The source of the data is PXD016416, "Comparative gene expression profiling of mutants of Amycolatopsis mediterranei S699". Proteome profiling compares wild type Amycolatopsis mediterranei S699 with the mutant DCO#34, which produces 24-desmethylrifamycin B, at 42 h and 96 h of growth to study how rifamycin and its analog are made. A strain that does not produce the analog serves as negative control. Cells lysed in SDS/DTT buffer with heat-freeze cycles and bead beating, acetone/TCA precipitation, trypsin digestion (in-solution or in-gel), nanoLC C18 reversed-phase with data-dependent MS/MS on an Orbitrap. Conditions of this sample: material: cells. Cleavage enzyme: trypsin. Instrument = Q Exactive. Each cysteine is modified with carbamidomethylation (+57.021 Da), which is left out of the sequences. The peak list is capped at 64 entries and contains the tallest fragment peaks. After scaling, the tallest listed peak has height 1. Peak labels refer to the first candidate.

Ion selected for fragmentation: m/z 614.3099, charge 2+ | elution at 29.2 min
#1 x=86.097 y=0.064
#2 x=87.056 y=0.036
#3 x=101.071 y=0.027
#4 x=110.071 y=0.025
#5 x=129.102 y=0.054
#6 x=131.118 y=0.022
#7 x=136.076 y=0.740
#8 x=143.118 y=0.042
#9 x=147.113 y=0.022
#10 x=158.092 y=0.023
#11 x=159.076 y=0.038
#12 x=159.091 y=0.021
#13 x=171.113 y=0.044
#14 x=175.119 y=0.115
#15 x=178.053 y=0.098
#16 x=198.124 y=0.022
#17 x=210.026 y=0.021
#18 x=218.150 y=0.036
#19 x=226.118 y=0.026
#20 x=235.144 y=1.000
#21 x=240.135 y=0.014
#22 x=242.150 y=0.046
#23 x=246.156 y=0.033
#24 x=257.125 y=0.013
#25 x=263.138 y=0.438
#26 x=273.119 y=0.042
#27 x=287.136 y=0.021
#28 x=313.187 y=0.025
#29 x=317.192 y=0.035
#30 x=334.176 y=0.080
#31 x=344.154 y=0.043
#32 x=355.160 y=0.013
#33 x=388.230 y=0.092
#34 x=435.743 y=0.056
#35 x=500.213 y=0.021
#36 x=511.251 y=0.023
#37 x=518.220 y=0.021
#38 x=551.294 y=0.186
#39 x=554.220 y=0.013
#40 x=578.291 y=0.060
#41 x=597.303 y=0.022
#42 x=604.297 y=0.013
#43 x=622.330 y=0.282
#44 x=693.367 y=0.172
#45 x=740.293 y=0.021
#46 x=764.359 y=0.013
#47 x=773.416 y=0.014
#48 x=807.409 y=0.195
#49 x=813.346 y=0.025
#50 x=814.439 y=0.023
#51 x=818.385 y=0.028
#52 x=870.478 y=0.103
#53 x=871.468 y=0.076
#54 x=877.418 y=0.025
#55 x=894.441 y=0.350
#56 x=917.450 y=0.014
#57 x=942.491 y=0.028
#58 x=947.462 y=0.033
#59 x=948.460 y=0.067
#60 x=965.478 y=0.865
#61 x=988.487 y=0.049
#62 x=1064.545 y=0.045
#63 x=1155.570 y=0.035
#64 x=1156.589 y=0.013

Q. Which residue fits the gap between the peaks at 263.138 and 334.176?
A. The spacing comes out at 71.038. That corresponds to alanine (A), residue mass 71.037.

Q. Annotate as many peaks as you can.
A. {"87.056": "imm. N", "136.076": "imm. Y", "143.118": "int VA-CO", "158.092": "y1-NH3", "159.076": "int AS", "171.113": "int VA", "175.119": "y1", "235.144": "a2", "246.156": "y2", "257.125": "int NAA", "263.138": "b2", "273.119": "int ASN", "317.192": "y3", "334.176": "b3", "344.154": "int ASNA", "388.230": "y4", "518.220": "b5-NH3", "551.294": "y5", "622.330": "y6", "693.367": "y7", "807.409": "y8", "877.418": "y9-NH3", "894.441": "y9", "947.462": "y10-H2O", "948.460": "y10-NH3", "965.478": "y10", "1064.545": "y11"}

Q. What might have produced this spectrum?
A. YVASNAAYAAAR [0.99]

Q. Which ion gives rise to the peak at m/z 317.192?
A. The identity of the m/z 317.192 peak is y3: the last 3 residues (AAR), charge 1+.

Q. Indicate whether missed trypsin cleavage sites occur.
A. None.

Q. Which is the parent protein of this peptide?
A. Thymidylate kinase (RAM_41100, A0A9R0P5P8), residues 101 to 112.

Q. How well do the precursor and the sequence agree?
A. We calculate m/z 614.3095, so the error is +0.7 ppm.